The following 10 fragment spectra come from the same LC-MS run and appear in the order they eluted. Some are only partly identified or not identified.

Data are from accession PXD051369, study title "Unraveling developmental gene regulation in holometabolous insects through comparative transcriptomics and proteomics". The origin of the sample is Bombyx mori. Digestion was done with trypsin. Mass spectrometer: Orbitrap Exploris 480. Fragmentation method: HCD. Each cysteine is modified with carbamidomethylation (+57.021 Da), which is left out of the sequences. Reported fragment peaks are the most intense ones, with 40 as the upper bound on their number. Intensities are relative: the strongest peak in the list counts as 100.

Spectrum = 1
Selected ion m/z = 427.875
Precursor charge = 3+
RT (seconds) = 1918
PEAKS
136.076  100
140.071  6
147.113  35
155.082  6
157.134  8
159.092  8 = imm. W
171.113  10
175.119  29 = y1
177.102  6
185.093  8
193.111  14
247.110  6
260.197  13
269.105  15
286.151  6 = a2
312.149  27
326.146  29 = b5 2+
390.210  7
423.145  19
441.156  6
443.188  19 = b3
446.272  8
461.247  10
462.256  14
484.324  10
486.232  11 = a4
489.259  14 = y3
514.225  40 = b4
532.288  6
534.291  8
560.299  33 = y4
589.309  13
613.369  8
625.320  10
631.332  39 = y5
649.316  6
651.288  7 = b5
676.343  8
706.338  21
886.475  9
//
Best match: (+42.01)-RDEAHAAWQR
Est. probability: 80%
Close rivals: n/a
Observed mass: 1280.603 Da

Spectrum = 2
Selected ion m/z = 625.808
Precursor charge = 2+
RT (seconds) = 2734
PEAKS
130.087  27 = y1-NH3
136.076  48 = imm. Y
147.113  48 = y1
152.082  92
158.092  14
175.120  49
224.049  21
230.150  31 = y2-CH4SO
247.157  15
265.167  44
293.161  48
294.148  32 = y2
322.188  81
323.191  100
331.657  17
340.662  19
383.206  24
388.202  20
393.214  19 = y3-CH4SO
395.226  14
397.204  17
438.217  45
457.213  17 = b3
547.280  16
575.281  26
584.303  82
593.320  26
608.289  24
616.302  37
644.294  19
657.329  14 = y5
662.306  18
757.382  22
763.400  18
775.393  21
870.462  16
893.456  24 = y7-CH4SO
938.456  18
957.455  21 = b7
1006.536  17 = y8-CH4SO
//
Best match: (+43.01)-HLYHSLYM(+15.99)K
Est. probability: 55%
Close rivals: n/a
Observed mass: 1249.601 Da

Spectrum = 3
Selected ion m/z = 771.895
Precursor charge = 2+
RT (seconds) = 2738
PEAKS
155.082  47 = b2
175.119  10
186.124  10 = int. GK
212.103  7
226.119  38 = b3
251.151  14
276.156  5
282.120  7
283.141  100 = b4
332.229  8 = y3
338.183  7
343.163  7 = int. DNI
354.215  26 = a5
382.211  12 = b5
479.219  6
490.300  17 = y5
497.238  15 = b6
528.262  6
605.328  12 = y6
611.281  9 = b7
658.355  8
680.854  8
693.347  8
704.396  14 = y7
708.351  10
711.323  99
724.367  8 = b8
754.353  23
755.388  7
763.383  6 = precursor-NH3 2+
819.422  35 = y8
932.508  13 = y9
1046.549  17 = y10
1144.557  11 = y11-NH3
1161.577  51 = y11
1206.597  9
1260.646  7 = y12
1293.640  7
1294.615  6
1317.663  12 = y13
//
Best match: (+26.02)-AGAGVDNIDVDSAGKK
Est. probability: 90%
Close rivals: n/a
Matched intensity: 66% | Bonds covered: 11 of 15 | Observed mass: 1541.775 Da

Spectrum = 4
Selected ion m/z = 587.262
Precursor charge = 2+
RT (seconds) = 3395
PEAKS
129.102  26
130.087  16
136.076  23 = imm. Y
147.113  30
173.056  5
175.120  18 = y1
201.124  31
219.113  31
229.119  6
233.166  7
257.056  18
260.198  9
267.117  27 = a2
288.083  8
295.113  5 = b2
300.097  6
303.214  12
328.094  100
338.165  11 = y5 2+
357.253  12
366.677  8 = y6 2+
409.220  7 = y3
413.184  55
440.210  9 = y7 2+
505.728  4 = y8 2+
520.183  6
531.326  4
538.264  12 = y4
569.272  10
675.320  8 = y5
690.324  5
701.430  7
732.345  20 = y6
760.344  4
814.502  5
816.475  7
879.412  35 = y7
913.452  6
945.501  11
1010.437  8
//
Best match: YMFGHEFSR
Est. probability: 99%
Close rivals: n/a
Matched intensity: 29% | Bonds covered: 7 of 8 | Observed mass: 1172.509 Da

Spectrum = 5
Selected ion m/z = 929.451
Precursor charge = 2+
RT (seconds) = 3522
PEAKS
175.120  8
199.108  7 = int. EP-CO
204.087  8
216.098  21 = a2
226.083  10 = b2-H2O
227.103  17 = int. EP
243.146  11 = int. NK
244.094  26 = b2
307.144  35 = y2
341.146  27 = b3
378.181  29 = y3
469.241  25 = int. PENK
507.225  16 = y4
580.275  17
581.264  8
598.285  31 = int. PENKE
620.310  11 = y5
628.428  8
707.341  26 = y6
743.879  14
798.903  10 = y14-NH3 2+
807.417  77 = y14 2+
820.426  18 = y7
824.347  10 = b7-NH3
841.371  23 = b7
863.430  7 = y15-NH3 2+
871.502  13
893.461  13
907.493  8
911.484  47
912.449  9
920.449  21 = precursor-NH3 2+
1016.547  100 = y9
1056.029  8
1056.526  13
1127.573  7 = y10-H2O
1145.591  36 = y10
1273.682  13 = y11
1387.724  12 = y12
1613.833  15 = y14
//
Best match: NEPENKEPVLSLEACK with an M+1 precursor
Est. probability: 90%
Close rivals: n/a
Matched intensity: 79% | Bonds covered: 12 of 15 | Observed mass: 1856.887 Da (M+1 peak)

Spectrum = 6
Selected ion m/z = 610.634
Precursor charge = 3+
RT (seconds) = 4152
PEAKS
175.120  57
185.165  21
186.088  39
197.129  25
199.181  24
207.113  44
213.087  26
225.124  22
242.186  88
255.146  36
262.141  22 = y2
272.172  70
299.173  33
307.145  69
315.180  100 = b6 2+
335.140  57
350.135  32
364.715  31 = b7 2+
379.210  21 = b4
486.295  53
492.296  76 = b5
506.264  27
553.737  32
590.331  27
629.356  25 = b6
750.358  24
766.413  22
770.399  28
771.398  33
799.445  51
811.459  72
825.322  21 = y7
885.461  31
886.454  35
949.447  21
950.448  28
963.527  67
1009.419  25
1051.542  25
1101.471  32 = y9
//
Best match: HGIAIHVYLCNASMDK with an M+1 precursor
Est. probability: 80%
Close rivals: n/a
Observed mass: 1828.880 Da (M+1 peak)

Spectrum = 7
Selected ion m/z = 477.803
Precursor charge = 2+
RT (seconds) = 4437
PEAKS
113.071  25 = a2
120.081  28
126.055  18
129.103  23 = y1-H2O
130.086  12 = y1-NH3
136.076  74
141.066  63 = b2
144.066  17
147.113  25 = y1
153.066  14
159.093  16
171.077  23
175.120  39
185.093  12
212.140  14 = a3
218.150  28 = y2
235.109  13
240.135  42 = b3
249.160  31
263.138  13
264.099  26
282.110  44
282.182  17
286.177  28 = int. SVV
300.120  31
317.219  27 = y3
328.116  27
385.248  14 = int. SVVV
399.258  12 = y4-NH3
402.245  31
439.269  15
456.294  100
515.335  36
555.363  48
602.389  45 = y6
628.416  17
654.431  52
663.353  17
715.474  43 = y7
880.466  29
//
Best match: (+26.02)-GGVISVVVAK
Est. probability: 85%
Close rivals: n/a
Matched intensity: 34% | Bonds covered: 6 of 9 | Observed mass: 953.591 Da

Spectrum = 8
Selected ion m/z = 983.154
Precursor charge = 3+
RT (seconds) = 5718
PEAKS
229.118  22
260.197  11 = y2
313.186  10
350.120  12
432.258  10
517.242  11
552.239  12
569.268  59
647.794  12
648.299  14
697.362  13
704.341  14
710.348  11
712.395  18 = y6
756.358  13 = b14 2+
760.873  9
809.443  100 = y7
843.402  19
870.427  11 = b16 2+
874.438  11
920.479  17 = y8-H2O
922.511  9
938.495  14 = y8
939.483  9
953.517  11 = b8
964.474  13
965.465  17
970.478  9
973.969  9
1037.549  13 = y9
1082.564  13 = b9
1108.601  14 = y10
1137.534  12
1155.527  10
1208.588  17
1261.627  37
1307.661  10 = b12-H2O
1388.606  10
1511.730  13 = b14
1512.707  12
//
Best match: IMRPLDNIEGADGEVEVAVEPPPEELK with an M+1 precursor
Est. probability: 75%
Close rivals: n/a
Observed mass: 2946.440 Da (M+1 peak)

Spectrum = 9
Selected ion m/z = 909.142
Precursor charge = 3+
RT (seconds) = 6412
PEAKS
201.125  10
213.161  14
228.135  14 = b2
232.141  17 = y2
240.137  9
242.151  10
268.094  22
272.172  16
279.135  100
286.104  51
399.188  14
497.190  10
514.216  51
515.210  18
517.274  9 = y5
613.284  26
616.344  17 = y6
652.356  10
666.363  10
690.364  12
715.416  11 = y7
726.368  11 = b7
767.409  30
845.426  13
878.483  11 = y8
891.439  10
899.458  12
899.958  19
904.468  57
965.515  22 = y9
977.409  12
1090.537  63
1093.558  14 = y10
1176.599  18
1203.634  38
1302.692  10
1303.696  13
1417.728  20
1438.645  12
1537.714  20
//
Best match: LNGVLNDVHLNDVDIQSYVVVADGR with an M+1 precursor
Est. probability: 90%
Close rivals: n/a
Matched intensity: 15% | Bonds covered: 9 of 24 | From protein: Nidogen (100286769, A0A8R2G7Q2) | Organism: Bombyx mori | Observed mass: 2724.404 Da (M+1 peak)

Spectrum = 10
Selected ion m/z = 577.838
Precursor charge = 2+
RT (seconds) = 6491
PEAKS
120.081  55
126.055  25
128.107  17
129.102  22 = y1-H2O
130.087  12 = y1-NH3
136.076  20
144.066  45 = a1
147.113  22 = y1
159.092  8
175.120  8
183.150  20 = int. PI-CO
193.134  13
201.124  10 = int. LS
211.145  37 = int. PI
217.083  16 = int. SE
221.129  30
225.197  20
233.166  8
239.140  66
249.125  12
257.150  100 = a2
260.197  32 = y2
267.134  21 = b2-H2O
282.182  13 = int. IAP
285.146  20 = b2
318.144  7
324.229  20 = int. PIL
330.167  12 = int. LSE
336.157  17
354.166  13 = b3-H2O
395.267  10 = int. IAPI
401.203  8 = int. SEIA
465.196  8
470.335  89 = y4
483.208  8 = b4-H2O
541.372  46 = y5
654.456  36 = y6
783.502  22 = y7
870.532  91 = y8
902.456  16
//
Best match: (+42.01)-ELSEIAPILK
Est. probability: 60%
Close rivals: n/a
Observed mass: 1153.661 Da